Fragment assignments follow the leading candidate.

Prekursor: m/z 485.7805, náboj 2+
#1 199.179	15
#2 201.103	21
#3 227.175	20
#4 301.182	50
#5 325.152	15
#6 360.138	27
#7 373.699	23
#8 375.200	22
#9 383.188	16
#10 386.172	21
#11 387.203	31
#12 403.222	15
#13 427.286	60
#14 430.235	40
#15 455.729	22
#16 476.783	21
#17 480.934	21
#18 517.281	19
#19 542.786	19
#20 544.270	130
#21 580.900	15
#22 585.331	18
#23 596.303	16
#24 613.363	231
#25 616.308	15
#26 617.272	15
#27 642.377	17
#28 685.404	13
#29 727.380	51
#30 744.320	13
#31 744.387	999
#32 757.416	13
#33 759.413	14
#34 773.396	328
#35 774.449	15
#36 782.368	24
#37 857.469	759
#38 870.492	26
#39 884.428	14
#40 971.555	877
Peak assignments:
- 199.179: a2
- 227.175: b2
- 301.182: y3
- 427.286: b3
- 430.235: y4
- 476.783: prec-H2O²⁺
- 544.270: y5
- 744.387: y6
- 857.469: y7
Proposed peptides:
- ILK[Lactyl]NEGPK - moderate, 75%

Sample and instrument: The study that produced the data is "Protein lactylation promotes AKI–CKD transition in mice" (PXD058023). Source species: Mus musculus. Experimental condition: material: kidney. The peptides result from digestion with trypsin. MS/MS acquired on timsTOF Pro. Fragment m/z values are singly charged equivalents where a charge could be assigned, and as recorded otherwise.